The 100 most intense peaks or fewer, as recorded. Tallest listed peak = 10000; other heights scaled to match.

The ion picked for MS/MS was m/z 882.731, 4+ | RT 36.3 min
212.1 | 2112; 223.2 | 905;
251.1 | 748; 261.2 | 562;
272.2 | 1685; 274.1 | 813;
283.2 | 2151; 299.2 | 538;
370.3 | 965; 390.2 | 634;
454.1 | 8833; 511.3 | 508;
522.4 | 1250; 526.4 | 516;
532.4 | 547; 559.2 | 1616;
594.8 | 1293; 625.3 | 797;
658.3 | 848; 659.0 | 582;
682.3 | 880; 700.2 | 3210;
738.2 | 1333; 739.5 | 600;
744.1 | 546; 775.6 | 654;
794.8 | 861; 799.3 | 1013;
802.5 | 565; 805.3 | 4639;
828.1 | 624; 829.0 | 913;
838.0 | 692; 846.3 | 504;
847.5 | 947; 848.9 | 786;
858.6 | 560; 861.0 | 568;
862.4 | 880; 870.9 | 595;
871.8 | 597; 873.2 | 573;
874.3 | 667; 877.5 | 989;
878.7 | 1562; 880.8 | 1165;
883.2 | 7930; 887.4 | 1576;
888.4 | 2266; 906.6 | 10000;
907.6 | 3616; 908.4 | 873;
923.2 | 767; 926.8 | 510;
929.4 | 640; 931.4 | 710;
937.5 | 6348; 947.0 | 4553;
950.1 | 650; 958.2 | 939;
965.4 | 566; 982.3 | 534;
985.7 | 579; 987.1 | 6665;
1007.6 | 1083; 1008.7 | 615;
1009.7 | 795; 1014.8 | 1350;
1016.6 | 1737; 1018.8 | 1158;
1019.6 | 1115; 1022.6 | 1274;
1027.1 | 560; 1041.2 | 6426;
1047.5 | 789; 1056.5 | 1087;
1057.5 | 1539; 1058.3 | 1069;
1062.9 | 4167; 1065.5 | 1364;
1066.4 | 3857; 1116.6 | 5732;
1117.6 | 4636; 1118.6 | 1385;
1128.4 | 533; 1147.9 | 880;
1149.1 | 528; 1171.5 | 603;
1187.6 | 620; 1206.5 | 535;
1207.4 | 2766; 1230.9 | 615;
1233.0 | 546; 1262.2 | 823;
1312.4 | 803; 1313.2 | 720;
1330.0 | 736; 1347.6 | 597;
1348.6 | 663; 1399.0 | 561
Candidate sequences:
- LFEAAKWTAETVKGAAVVVASPNAPIPATDLHPR, 99%
Cleavages seen: 16 of 33
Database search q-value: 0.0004
Organism: Caenorhabditis elegans
Precursor neutral mass: 3526.895 Da
Order taken from the database: L1-F2, K6-E10, T11-V12, G14-A15, A16-V17, P22-N23, P25-I26, P27-D30, L31-H32, P33-R34
Annotation: 272.2 y2, 522.4 y4, 906.6 y8, 454.1 y8++, 1116.6 y10, 1187.6 y11, 1399.0 y13, 700.2 y13++, 1027.1 y21++, 794.8 y24+++, 261.2 b2, 390.2 b3, 532.4 b5, 1347.6 b12, 802.5 b15++, 887.4 b17++, 658.3 b19+++, 1022.6 b20++, 1065.5 b21++, 929.4 b8-H2O, 738.2 y6 or b13++, 907.6 y8 isotope, 1117.6 y10 isotope

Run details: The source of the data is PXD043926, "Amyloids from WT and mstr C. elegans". The sample comes from Caenorhabditis elegans. Conditions of this sample: strain: N2; genotype: wild type; material: whole worms; time: young adult; extract: amyloid enrichment (water-recovered, NaCl-precipitated insoluble fraction). Digested with trypsin. Instrument = Orbitrap Fusion Lumos; fragmentation = HCD. Fragments were measured at unit resolution, so match them within 0.5 m/z.